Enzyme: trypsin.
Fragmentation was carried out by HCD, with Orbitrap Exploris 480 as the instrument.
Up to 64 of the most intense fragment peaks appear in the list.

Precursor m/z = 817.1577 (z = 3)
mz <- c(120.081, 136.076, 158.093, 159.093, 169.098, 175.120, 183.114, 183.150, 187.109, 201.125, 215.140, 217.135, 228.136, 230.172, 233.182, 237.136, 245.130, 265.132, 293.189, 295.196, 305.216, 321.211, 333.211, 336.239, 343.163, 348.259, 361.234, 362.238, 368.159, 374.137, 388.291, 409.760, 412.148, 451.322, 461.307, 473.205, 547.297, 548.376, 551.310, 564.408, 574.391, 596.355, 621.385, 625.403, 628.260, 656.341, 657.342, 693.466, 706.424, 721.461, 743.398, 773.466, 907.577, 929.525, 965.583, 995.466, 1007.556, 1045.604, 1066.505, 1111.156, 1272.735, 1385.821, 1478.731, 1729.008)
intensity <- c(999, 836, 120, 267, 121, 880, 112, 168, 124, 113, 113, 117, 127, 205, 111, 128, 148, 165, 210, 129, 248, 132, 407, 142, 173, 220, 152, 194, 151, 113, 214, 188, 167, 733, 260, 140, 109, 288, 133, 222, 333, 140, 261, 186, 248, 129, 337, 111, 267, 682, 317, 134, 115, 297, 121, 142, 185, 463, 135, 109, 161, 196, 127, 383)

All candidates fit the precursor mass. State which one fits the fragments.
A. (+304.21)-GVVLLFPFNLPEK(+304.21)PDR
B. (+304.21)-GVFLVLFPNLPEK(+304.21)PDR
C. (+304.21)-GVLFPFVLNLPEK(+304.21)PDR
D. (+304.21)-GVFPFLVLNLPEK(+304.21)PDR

C fits best. Per candidate, the matched b and y ions number 5 for A, 7 for B, 10 for C and 7 for D.

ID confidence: 99%
Peaks accounted for: {"imm. F": 120.08, "y1": 175.12, "b4": 721.46, "y6": 1045.60, "y12": 1729.01, "b3": 574.39, "b2": 461.31, "cleaved tag": 305.22, "y9": 1385.82, "b1": 362.24, "y8": 1272.74, "b6": 965.58, "y1-17": 158.09, "a4": 693.47}